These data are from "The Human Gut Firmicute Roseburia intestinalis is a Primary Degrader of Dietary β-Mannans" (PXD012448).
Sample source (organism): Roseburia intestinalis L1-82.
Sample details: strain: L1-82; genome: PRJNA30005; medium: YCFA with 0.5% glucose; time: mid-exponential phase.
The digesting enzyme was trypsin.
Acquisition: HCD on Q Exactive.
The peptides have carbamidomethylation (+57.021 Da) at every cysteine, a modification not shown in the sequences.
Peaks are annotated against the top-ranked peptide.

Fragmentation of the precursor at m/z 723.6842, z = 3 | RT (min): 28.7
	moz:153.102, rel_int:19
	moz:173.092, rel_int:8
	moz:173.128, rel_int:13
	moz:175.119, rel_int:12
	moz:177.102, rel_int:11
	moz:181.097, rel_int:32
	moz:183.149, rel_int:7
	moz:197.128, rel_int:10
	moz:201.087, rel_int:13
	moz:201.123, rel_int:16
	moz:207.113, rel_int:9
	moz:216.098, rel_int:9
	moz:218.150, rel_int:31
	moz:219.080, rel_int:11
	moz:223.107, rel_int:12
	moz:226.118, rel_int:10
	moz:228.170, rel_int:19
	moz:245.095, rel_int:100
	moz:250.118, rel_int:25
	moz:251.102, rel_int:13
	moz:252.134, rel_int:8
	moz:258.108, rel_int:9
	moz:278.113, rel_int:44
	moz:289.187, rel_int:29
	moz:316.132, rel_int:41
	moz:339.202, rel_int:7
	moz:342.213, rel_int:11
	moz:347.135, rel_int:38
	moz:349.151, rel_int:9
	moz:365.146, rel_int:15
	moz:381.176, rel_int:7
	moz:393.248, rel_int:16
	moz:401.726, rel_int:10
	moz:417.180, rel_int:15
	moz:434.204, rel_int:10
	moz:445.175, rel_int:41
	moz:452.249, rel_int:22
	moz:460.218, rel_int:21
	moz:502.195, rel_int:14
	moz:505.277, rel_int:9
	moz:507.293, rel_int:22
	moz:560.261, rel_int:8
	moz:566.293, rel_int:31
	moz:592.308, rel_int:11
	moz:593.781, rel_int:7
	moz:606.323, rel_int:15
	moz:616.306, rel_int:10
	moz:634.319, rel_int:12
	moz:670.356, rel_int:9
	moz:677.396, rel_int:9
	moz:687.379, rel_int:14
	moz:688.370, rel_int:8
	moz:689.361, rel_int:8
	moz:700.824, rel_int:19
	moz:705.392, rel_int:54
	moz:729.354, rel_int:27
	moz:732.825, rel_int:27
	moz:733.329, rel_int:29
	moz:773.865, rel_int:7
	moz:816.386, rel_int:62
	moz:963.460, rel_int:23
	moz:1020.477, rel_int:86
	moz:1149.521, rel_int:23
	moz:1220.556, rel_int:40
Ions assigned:
y2: 218.150
y3: 289.187
y4: 452.249
y5: 566.293
y6: 729.354
y7: 816.386
y8: 963.460
y9: 1020.477
y10: 1149.521
y11: 1220.556
y13^2: 732.825
b2: 228.170
b3: 342.213
b4: 505.277
b5: 592.308
b6: 705.392
b7^2: 401.726
y2-NH3: 201.123
y13-CH4SO^2: 700.824
b6-H2O: 687.379
b6-NH3: 688.370
a6: 677.396
internal AE-CO: 173.092
internal AE: 201.087
internal M[Oxidation]A: 219.080
internal YS-CO: 223.107
internal PM[Oxidation]: 245.095
internal NY-CO: 250.118
internal YS: 251.102
internal AEG: 258.108
internal NY: 278.113
internal PM[Oxidation]A: 316.132
internal NYS-H2O: 347.135
internal NYA: 349.151
internal NYS: 365.146
internal PM[Oxidation]AE: 445.175
internal PM[Oxidation]AEG: 502.195
y13^2 iso1: 733.329
Best candidate: VKNYSIPM[Oxidation]AEGFSYNYAAK
Confidence in the match: confident
Modifications: oxidation on M8 | Molecular formula: C99H145N23O30S | Mass error: +2.7 ppm | Explained intensity: 76% | Backbone bonds with an ion: 16 of 18 | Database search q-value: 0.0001 | Organism: Roseburia intestinalis | Measured neutral mass: 2168.031 Da | Residues the ladder does not order: V1-K2, A18-K19